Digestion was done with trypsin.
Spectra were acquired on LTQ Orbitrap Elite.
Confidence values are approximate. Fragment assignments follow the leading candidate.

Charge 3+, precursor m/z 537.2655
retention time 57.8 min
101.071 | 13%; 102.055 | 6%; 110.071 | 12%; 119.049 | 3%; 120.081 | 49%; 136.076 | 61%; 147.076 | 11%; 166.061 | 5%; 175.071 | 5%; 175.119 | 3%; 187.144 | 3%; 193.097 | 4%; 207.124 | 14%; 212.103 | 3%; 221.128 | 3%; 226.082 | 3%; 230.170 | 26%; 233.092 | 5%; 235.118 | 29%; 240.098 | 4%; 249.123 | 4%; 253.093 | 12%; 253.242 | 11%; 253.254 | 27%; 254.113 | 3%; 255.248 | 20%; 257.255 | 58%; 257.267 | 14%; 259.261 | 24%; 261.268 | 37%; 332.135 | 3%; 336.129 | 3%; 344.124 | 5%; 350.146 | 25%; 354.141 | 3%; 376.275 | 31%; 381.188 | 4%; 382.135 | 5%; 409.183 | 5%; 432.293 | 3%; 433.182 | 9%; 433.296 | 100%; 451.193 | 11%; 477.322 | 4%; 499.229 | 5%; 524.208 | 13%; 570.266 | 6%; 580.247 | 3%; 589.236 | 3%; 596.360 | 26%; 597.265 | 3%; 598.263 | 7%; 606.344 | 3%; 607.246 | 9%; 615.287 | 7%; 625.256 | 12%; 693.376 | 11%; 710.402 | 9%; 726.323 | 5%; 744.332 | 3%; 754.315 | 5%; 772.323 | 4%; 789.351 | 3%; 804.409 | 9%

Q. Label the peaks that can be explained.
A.
* 376.28 = y1 +K(tmt)
* 433.30 = y2 +G
* 596.36 = y3 +Y
* 710.40 = y4 +N
* 175.07 = b2 +SS
* 409.18 = b4 +PH
* 524.21 = b5 +D
* 625.26 = b6 +T
* 772.32 = b7 +F
* 693.38 = y4-NH3
* 254.11 = b3-H2O
* 607.25 = b6-H2O
* 754.32 = b7-H2O
* 580.25 = b10-H2O 2+
* 147.08 = a2
* 381.19 = a4
* 597.27 = a6
* 744.33 = a7
* 207.12 = int PH-CO
* 221.13 = int TF-CO
* 235.12 = int PH
* 249.12 = int TF
* 253.09 = int HD
* 336.13 = int HDT-H2O
* 350.15 = int PHD
* 354.14 = int HDT
* 451.19 = int PHDT
* 598.26 = int PHDTF
* 726.32 = int PHDTFQ
* 101.07 = Q immonium
* 110.07 = H immonium
* 120.08 = F immonium
* 136.08 = Y immonium
* 230.17 = cleaved tag

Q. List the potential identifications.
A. SSPHDTFQNYGK(tmt)
Est. probability: 99%

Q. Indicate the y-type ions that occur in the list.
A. y1, y2, y3 and y4.

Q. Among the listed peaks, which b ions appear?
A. b2, b4, b5, b6 and b7.

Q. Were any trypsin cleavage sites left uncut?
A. Zero.